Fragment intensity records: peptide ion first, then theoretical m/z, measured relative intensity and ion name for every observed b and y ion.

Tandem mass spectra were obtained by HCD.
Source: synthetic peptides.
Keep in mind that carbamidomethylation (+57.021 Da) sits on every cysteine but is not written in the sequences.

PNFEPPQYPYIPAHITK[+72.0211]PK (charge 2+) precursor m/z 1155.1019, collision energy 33
1) m/z=147.113 rel=587 assignment=y1
2) m/z=212.103 rel=8657 assignment=b2
3) m/z=244.166 rel=4241 assignment=y2
4) m/z=359.171 rel=5439 assignment=b3
5) m/z=444.282 rel=1826 assignment=y3
6) m/z=488.214 rel=4150 assignment=b4
7) m/z=545.329 rel=2854 assignment=y4
8) m/z=585.267 rel=2032 assignment=b5
9) m/z=658.413 rel=1221 assignment=y5
10) m/z=795.472 rel=1302 assignment=y6
11) m/z=862.972 rel=1037 assignment=y14++
12) m/z=911.499 rel=8438 assignment=y15++
13) m/z=963.562 rel=8750 assignment=y8
14) m/z=973.441 rel=2788 assignment=b8
15) m/z=1076.646 rel=710 assignment=y9
16) m/z=1336.762 rel=10000 assignment=y11
17) m/z=1499.826 rel=1932 assignment=y12
18) m/z=1724.937 rel=1639 assignment=y14
19) m/z=1821.990 rel=3157 assignment=y15

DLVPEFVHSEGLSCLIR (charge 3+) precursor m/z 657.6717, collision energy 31
1) m/z=175.119 rel=1995 assignment=y1
2) m/z=229.118 rel=10000 assignment=b2
3) m/z=281.163 rel=156 assignment=y4++
4) m/z=288.203 rel=308 assignment=y2
5) m/z=324.679 rel=216 assignment=y5++
6) m/z=328.187 rel=728 assignment=b3
7) m/z=401.287 rel=146 assignment=y3
8) m/z=517.769 rel=37 assignment=y9++
9) m/z=561.318 rel=464 assignment=y4
10) m/z=586.298 rel=845 assignment=y10++
11) m/z=648.350 rel=499 assignment=y5
12) m/z=709.366 rel=404 assignment=y12++
13) m/z=761.434 rel=277 assignment=y6
14) m/z=773.888 rel=523 assignment=y13++
15) m/z=800.419 rel=458 assignment=b7
16) m/z=818.455 rel=1775 assignment=y7
17) m/z=822.414 rel=6836 assignment=y14++
18) m/z=842.406 rel=70 assignment=b15++
19) m/z=871.948 rel=585 assignment=y15++
20) m/z=947.498 rel=1010 assignment=y8
21) m/z=1034.530 rel=2290 assignment=y9
22) m/z=1171.589 rel=3035 assignment=y10
23) m/z=1270.657 rel=371 assignment=y11
24) m/z=1546.768 rel=36 assignment=y13

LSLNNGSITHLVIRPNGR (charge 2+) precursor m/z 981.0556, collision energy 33
1) m/z=175.119 rel=413 assignment=y1
2) m/z=201.123 rel=205 assignment=b2
3) m/z=232.140 rel=94 assignment=y2
4) m/z=346.183 rel=138 assignment=y3
5) m/z=443.236 rel=604 assignment=y4
6) m/z=531.320 rel=183 assignment=y9++
7) m/z=581.844 rel=320 assignment=y10++
8) m/z=599.337 rel=111 assignment=y5
9) m/z=681.891 rel=156 assignment=b13++
10) m/z=681.902 rel=156 assignment=y12++
11) m/z=710.413 rel=10000 assignment=y13++
12) m/z=712.421 rel=135 assignment=y6
13) m/z=811.490 rel=144 assignment=y7

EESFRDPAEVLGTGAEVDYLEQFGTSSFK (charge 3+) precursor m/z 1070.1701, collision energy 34
1) m/z=147.113 rel=1562 assignment=y1
2) m/z=259.092 rel=552 assignment=b2
3) m/z=294.181 rel=1821 assignment=y2
4) m/z=381.213 rel=2220 assignment=y3
5) m/z=468.245 rel=3162 assignment=y4
6) m/z=531.230 rel=2415 assignment=b9++
7) m/z=569.293 rel=2068 assignment=y5
8) m/z=580.765 rel=2534 assignment=b10++
9) m/z=626.314 rel=6377 assignment=y6
10) m/z=649.294 rel=1143 assignment=b5
11) m/z=665.817 rel=476 assignment=b12++
12) m/z=716.341 rel=746 assignment=b13++
13) m/z=744.852 rel=521 assignment=b14++
14) m/z=764.321 rel=2874 assignment=b6
15) m/z=773.383 rel=5552 assignment=y7
16) m/z=780.370 rel=432 assignment=b15++
17) m/z=844.892 rel=511 assignment=b16++
18) m/z=901.441 rel=2874 assignment=y8
19) m/z=932.411 rel=1964 assignment=b8
20) m/z=1030.484 rel=6235 assignment=y9
21) m/z=1033.471 rel=1306 assignment=b19++
22) m/z=1061.453 rel=10000 assignment=b9
23) m/z=1143.568 rel=4287 assignment=y10
24) m/z=1160.522 rel=7852 assignment=b10
25) m/z=1273.606 rel=6411 assignment=b11
26) m/z=1306.631 rel=3335 assignment=y11
27) m/z=1330.627 rel=2827 assignment=b12
28) m/z=1414.649 rel=691 assignment=b26++
29) m/z=1421.658 rel=6152 assignment=y12
30) m/z=1431.675 rel=1348 assignment=b13
31) m/z=1488.697 rel=792 assignment=b14
32) m/z=1520.727 rel=2153 assignment=y13
33) m/z=1559.734 rel=772 assignment=b15
34) m/z=1649.769 rel=1189 assignment=y14
35) m/z=1688.776 rel=999 assignment=b16
36) m/z=1720.807 rel=396 assignment=y15
37) m/z=1777.828 rel=683 assignment=y16
38) m/z=1935.897 rel=432 assignment=y18

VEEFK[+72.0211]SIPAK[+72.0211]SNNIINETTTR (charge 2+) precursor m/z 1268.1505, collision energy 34
1) m/z=175.119 rel=1245 assignment=y1
2) m/z=229.118 rel=1214 assignment=b2
3) m/z=358.161 rel=1406 assignment=b3
4) m/z=478.262 rel=883 assignment=y4
5) m/z=505.229 rel=554 assignment=b4
6) m/z=721.348 rel=936 assignment=y6
7) m/z=815.923 rel=389 assignment=y14++
8) m/z=834.432 rel=909 assignment=y7
9) m/z=947.516 rel=427 assignment=y8
10) m/z=1061.559 rel=378 assignment=y9
11) m/z=1175.601 rel=476 assignment=y10
12) m/z=1262.634 rel=1405 assignment=y11
13) m/z=1462.750 rel=687 assignment=y12
14) m/z=1533.787 rel=438 assignment=y13
15) m/z=1630.839 rel=10000 assignment=y14
16) m/z=1743.924 rel=589 assignment=y15
17) m/z=1830.956 rel=845 assignment=y16

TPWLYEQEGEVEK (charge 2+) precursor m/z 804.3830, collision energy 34
1) m/z=147.113 rel=3147 assignment=y1
2) m/z=199.108 rel=3169 assignment=b2
3) m/z=276.155 rel=1499 assignment=y2
4) m/z=375.224 rel=2297 assignment=y3
5) m/z=385.187 rel=5000 assignment=b3
6) m/z=498.271 rel=2172 assignment=b4
7) m/z=504.266 rel=536 assignment=y4
8) m/z=561.288 rel=2881 assignment=y5
9) m/z=661.334 rel=575 assignment=b5
10) m/z=690.330 rel=3242 assignment=y6
11) m/z=753.859 rel=1588 assignment=y12++
12) m/z=790.377 rel=509 assignment=b6
13) m/z=818.389 rel=1959 assignment=y7
14) m/z=947.432 rel=3779 assignment=y8
15) m/z=1110.495 rel=10000 assignment=y9
16) m/z=1223.579 rel=5869 assignment=y10
17) m/z=1409.658 rel=3882 assignment=y11

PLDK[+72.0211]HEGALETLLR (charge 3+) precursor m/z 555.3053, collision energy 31
1) m/z=175.119 rel=4597 assignment=y1
2) m/z=211.144 rel=2030 assignment=b2
3) m/z=288.203 rel=2529 assignment=y2
4) m/z=316.192 rel=23 assignment=y5++
5) m/z=326.171 rel=3003 assignment=b3
6) m/z=332.177 rel=3606 assignment=b5++
7) m/z=372.734 rel=135 assignment=y6++
8) m/z=396.698 rel=2612 assignment=b6++
9) m/z=401.287 rel=1382 assignment=y3
10) m/z=408.253 rel=442 assignment=y7++
11) m/z=425.209 rel=5698 assignment=b7++
12) m/z=460.727 rel=6558 assignment=b8++
13) m/z=501.285 rel=61 assignment=y9++
14) m/z=502.335 rel=7280 assignment=y4
15) m/z=517.269 rel=1155 assignment=b9++
16) m/z=569.814 rel=2101 assignment=y10++
17) m/z=581.791 rel=2169 assignment=b10++
18) m/z=631.377 rel=10000 assignment=y5
19) m/z=632.314 rel=416 assignment=b11++
20) m/z=663.346 rel=2410 assignment=b5
21) m/z=669.872 rel=3005 assignment=y11++
22) m/z=727.386 rel=4014 assignment=y12++
23) m/z=744.461 rel=4033 assignment=y6
24) m/z=783.928 rel=5220 assignment=y13++
25) m/z=792.389 rel=125 assignment=b6
26) m/z=815.499 rel=1368 assignment=y7
27) m/z=849.410 rel=801 assignment=b7
28) m/z=872.520 rel=6914 assignment=y8
29) m/z=920.447 rel=2583 assignment=b8
30) m/z=1001.563 rel=4124 assignment=y9
31) m/z=1033.531 rel=540 assignment=b9
32) m/z=1138.621 rel=779 assignment=y10
33) m/z=1162.574 rel=38 assignment=b10

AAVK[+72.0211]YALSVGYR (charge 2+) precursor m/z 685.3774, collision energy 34
1) m/z=143.081 rel=1017 assignment=b2
2) m/z=175.119 rel=1855 assignment=y1
3) m/z=242.150 rel=848 assignment=b3
4) m/z=338.182 rel=296 assignment=y2
5) m/z=395.204 rel=1072 assignment=y3
6) m/z=442.266 rel=781 assignment=b4
7) m/z=494.272 rel=681 assignment=y4
8) m/z=564.806 rel=240 assignment=y9++
9) m/z=581.304 rel=2358 assignment=y5
10) m/z=605.329 rel=250 assignment=b5
11) m/z=676.366 rel=180 assignment=b6
12) m/z=694.388 rel=2296 assignment=y6
13) m/z=765.425 rel=5840 assignment=y7
14) m/z=928.489 rel=10000 assignment=y8
15) m/z=1128.605 rel=3835 assignment=y9
16) m/z=1227.673 rel=710 assignment=y10

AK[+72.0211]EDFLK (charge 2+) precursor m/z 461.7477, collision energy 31
1) m/z=147.113 rel=5117 assignment=y1
2) m/z=260.197 rel=2032 assignment=y2
3) m/z=272.160 rel=7817 assignment=b2
4) m/z=401.203 rel=734 assignment=b3
5) m/z=407.265 rel=2178 assignment=y3
6) m/z=426.229 rel=3872 assignment=y6++
7) m/z=516.230 rel=686 assignment=b4
8) m/z=522.292 rel=2126 assignment=y4
9) m/z=651.335 rel=10000 assignment=y5
10) m/z=663.298 rel=617 assignment=b5
11) m/z=776.383 rel=117 assignment=b6
12) m/z=851.451 rel=2798 assignment=y6